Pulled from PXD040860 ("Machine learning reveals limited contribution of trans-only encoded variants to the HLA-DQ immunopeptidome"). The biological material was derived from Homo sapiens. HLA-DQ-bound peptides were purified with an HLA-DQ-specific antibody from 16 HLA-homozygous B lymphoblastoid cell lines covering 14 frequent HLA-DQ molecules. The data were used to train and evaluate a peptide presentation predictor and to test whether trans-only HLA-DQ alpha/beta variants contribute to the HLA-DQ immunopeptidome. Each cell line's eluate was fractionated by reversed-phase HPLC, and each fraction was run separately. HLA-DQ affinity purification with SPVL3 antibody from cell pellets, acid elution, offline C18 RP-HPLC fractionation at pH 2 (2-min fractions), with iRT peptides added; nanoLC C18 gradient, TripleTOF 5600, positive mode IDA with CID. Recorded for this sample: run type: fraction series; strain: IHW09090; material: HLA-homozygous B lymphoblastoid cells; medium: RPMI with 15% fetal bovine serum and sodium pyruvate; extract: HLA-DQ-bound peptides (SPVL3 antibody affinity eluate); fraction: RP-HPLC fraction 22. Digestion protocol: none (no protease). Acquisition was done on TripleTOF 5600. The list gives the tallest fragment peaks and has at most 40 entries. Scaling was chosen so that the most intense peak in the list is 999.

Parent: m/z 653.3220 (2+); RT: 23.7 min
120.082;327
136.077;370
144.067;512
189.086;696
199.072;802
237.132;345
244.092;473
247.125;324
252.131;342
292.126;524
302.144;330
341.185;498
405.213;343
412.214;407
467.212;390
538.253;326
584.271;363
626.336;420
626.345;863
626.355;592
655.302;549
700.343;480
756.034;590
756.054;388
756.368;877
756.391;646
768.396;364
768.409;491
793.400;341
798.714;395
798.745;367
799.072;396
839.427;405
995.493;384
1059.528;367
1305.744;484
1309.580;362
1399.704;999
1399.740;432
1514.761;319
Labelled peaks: 247.13 is y2 +LD, 467.21 is y4 +YG, 538.25 is y5 +A, 793.40 is y8 +AAI, 244.09 is b2 +NE, 584.27 is b6, 655.30 is b7 +A, 768.40 is b8 +I, 839.43 is b9 +A, 1059.53 is b11 +YG, 405.21 is IAYG internal, 136.08 is Y immonium
Best match: NEPTAAAIAYGLD (leaning); else NEPTAAALAYGLD (doubtful)
These differ only by I and L, which have the same mass.